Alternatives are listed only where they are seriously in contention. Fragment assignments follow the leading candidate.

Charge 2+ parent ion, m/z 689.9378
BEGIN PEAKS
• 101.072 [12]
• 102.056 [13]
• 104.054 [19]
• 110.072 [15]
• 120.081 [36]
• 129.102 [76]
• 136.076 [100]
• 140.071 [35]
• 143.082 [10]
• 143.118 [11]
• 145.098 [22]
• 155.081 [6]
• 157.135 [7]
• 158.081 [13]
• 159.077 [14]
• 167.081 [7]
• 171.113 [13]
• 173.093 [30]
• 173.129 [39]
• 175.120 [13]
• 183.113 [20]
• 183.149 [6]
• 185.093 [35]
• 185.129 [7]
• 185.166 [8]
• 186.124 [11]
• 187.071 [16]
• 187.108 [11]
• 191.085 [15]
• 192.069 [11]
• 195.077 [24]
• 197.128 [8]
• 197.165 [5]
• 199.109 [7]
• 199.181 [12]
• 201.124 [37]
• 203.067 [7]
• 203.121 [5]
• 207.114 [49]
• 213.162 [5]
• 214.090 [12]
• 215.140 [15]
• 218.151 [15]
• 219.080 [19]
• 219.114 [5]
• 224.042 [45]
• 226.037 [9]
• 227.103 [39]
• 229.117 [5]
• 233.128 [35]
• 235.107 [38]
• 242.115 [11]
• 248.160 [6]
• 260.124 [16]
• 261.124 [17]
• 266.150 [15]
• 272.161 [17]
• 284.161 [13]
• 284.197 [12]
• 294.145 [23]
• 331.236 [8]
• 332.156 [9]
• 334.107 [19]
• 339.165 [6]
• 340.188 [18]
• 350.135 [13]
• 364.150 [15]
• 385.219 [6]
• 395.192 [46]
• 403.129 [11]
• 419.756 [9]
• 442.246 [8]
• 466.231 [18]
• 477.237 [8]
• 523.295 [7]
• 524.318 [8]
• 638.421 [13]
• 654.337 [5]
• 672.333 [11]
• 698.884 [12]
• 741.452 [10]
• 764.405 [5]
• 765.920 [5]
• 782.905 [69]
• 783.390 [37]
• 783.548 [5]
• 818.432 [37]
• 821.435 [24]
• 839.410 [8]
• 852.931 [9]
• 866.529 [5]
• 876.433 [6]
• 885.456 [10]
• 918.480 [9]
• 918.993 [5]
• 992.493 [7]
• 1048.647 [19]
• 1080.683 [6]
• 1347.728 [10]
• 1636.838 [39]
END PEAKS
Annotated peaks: 218.15 is y_2 +AK | 331.24 is y_3 +I | 638.42 is y_6 +PPI | 866.53 is y_8 +DL | 1080.68 is y_10 +TL | 186.12 is b_2 +KG | 741.45 is b_7 | 419.76 is b_8++ +P | 1048.65 is b_10 +PI | 129.10 is y_1-H2O | 201.12 is y_2-NH3
Possible sequences:
#1 KGITLDLPPIIAK (0.90)
Molecular formula: C65H115N15O17
Calculated mass: 1377.8595 Da
Intensity explained: 12%
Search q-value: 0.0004
From protein: UPF0354 protein YtpQ (ytpQ, O34496)
Species: Bacillus subtilis

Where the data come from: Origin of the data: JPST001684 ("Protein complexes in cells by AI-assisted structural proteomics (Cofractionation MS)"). The sample was prepared from Bacillus subtilis subsp. subtilis str. 168. The sample: strain: 168. Protein digestion was performed with trypsin. Note that the instrument was Q Exactive.